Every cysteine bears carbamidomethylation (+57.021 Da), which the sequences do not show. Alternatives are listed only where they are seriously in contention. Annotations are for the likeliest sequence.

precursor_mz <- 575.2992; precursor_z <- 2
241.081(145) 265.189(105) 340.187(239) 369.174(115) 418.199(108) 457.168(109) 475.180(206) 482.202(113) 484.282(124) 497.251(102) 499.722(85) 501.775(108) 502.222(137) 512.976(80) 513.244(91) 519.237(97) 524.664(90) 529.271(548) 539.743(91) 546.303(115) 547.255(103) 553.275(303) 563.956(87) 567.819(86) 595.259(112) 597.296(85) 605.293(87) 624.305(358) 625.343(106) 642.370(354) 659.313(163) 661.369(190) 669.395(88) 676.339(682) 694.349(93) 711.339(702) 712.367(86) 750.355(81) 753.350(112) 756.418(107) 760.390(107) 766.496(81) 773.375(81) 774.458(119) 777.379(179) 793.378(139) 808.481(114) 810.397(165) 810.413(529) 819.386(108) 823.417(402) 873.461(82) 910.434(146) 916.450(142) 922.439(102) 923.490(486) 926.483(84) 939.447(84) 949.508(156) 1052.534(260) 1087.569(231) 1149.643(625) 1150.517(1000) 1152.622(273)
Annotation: y4 at 553.275, y5 +A at 624.305, y6 +S at 711.339, y7 +V at 810.413, y8 +I at 923.490, y9 +E at 1052.534, b3 +PEI at 340.187, y7-NH3 at 793.378
Candidate: PEIVSASQYR [99%]
Mods: none
Formula: C50H80N14O17
Theoretical neutral mass: 1148.5826 Da
Matched intensity: 24%
Backbone bonds with an ion: 6 of 9
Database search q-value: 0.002
Protein match: Inactive tyrosine-protein kinase PRAG1 (Prag1, Q571I4)
Neutral mass: 1148.584 Da
Cleavage: one end was not made by the enzyme
Residues whose order the peaks leave open: S7-R10

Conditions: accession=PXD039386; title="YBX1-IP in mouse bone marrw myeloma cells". Species sampled: Mus musculus. Sample conditions: material: bone marrow myeloma cells; treatment: immunoprecipitation with anti-YBX1 antibody; extract: YBX1 immunoprecipitate, in-gel trypsin digest. Digested with trypsin. Fragmentation: CID; instrument: Q Exactive HF.